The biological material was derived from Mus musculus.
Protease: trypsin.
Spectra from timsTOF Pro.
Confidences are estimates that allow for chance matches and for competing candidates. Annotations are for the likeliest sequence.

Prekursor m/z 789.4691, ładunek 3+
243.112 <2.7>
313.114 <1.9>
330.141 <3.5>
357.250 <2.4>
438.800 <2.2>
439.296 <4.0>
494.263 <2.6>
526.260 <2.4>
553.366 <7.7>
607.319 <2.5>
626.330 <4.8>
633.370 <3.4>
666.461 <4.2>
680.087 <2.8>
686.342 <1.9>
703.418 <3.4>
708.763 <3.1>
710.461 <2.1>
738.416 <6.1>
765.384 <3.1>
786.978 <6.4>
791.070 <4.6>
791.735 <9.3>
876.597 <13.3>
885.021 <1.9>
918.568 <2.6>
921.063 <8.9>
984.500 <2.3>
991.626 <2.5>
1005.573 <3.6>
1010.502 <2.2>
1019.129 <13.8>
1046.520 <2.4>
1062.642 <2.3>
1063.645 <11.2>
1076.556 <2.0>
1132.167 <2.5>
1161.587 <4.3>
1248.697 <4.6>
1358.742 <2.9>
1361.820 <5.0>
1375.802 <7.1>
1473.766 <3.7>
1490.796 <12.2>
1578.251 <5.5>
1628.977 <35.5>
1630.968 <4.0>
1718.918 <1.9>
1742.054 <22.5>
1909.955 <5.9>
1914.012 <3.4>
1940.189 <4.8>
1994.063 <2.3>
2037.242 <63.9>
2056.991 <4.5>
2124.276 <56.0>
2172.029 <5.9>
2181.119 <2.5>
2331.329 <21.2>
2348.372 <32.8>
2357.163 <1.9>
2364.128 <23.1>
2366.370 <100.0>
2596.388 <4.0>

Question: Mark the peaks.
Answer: 357.250 (y(3) +PLK), 553.366 (y(5) +PV), 666.461 (y(6) +I), 876.597 (y(8) +PI), 438.800 (y(8)(2+)), 991.626 (y(9) +D), 1361.820 (y(12) +KNQ), 1628.977 (y(15) +GPI), 1742.054 (y(16) +L), 921.063 (y(17)(2+) +V), 1940.189 (y(18) +V), 2037.242 (y(19) +P), 1019.129 (y(19)(2+)), 2124.276 (y(20) +S), 1062.642 (y(20)(2+)), 708.763 (y(20)(3+)), 243.112 (b(2) +NQ), 330.141 (b(3) +S), 526.260 (b(5) +PV), 738.416 (b(7) +VL), 1005.573 (b(10) +GPI), 1490.796 (b(14)), 439.296 (y(4)-NH3), 313.114 (b(3)-NH3), 607.319 (b(6)-H2O), 1358.742 (b(13)-NH3), 1473.766 (b(14)-NH3), 2366.370 (parent)

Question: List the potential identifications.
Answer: NQSPVVLGPIKNQDPIIPVPLK - 99%